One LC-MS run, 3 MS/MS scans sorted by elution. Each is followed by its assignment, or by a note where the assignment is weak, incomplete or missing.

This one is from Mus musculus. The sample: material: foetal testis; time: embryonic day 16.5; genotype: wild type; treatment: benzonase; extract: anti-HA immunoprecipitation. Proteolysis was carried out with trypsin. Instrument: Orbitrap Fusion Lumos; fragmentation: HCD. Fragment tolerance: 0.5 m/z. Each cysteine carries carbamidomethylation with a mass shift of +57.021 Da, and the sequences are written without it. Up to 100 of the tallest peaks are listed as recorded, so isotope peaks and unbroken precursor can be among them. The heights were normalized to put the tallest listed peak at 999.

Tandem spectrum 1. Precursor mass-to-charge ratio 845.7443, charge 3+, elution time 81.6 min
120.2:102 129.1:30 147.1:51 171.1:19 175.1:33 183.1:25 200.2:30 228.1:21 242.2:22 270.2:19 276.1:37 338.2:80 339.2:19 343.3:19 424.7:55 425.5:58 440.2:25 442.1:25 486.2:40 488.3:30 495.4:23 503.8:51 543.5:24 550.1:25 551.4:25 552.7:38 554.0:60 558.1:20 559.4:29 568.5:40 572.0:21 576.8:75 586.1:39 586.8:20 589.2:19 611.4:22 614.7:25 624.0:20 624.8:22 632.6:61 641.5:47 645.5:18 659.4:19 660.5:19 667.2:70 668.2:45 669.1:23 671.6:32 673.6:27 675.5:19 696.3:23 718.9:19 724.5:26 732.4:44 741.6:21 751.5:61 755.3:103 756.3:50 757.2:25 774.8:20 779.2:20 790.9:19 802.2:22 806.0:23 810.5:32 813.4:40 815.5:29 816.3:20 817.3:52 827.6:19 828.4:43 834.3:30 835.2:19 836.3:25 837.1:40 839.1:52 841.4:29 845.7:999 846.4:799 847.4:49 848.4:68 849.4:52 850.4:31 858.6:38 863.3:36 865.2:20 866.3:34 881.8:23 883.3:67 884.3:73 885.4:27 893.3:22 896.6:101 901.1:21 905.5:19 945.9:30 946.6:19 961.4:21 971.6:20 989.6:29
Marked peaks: 175.1 -> y1 | 338.2 -> y2 | 755.3 -> y6 | 883.3 -> y7 | 442.1 -> y7++ | 815.5 -> y14++ | 228.1 -> b2 | 834.3 -> b7 | 503.8 -> b9++ | 641.5 -> b11++ | 741.6 -> b13++ | 120.2 -> immonium F | 756.3 -> y6 M+1 | 835.2 -> b7 M+1
First choice: QVYKGEEATFQISGLQSNTDYR with an M+1 precursor
Estimated confidence: 99%
Intensity explained: 13%
Source protein: Fibronectin type III domain-containing protein 3B (Fndc3b, Q6NWW9)
Protein's organism: Mus musculus
Measured neutral mass: 2534.211 Da (M+1 peak)

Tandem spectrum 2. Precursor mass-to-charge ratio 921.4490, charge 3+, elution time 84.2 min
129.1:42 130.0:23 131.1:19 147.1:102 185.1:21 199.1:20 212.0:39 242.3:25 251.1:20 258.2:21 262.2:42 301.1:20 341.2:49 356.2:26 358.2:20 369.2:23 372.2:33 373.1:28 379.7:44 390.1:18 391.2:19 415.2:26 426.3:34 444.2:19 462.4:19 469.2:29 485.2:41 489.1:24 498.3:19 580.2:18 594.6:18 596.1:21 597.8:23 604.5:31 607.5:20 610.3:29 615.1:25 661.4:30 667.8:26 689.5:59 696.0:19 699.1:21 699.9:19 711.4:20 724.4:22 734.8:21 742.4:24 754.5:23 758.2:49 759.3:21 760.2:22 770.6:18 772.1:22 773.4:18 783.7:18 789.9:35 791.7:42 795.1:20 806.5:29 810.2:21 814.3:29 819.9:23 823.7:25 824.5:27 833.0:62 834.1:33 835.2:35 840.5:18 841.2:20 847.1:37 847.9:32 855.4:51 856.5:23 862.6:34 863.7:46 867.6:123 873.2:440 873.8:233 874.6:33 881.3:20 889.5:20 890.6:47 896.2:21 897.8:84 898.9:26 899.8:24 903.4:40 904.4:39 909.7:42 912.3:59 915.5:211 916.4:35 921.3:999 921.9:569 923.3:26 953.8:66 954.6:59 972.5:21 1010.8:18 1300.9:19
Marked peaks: 147.1 -> y1 | 262.2 -> y2 | 390.1 -> y3 | 758.2 -> y6 | 379.7 -> y6++ | 689.5 -> y12++ | 833.0 -> y15++ | 897.8 -> y16++ | 953.8 -> y17++ | 356.2 -> b4 | 485.2 -> b5 | 742.4 -> b7 | 855.4 -> b8 | 791.7 -> b22+++ | 129.1 -> y1-H2O | 867.6 -> y23-NH3+++ or y23-H2O+++ | 873.2 -> y23+++ or y7 | 915.5 -> precursor-H2O+++ | 759.3 -> y6 M+1
First choice: GSPNEKELIESAEGICSSDRLVQDK with an M+1 precursor
Estimated confidence: 99%
Intensity explained: 29%
Source protein: E3 ubiquitin-protein ligase RNF213 (Rnf213, E9Q555)
Protein's organism: Mus musculus
Measured neutral mass: 2761.325 Da (M+1 peak)

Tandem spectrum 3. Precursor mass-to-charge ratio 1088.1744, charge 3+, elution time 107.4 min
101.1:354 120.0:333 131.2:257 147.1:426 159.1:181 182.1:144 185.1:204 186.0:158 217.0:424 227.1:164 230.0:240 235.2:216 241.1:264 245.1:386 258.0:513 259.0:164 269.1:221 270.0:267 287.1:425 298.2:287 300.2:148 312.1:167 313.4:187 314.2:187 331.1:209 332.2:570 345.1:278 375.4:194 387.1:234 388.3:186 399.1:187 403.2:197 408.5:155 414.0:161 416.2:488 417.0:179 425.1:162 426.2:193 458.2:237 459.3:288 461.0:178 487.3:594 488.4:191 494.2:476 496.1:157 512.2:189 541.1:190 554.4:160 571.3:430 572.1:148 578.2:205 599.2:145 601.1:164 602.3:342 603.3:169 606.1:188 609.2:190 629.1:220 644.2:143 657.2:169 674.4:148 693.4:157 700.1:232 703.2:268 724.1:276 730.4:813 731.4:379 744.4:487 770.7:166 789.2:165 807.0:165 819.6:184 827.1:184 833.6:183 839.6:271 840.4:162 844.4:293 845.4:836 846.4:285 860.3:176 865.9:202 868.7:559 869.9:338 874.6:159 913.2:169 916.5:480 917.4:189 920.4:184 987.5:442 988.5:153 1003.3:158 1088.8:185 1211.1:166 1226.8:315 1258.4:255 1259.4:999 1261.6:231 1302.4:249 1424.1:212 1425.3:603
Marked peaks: 147.1 -> y1 | 331.1 -> y3 | 487.3 -> y4 | 602.3 -> y5 | 730.4 -> y6 | 845.4 -> y7 | 916.5 -> y8 | 987.5 -> y9 | 494.2 -> y9++ | 1003.3 -> y18++ | 1302.4 -> y24++ | 868.7 -> y24+++ | 1424.1 -> y26++ | 159.1 -> b2 | 287.1 -> b3 | 416.2 -> b4 | 844.4 -> b8 | 269.1 -> b3-H2O | 120.0 -> immonium F | 417.0 -> b4 M+1 | 488.4 -> y4 M+1 | 603.3 -> y5 M+1 | 731.4 -> y6 M+1 | 846.4 -> y7 M+1 | 917.4 -> y8 M+1 | 988.5 -> y9 M+1
First choice: ASQEPFSPAEDVM(ox)ETDLLEGLAAN(deam)QDRPSK
Estimated confidence: 50%
Other candidates: ASQEPFSPAEDVM(ox)ETDLLEGLAANQ(deam)DRPSK [20%]; ASQEPFSPAEDVM(ox)ETDLLEGLAANQDR(cit)PSK [10%]
Measured neutral mass: 3261.501 Da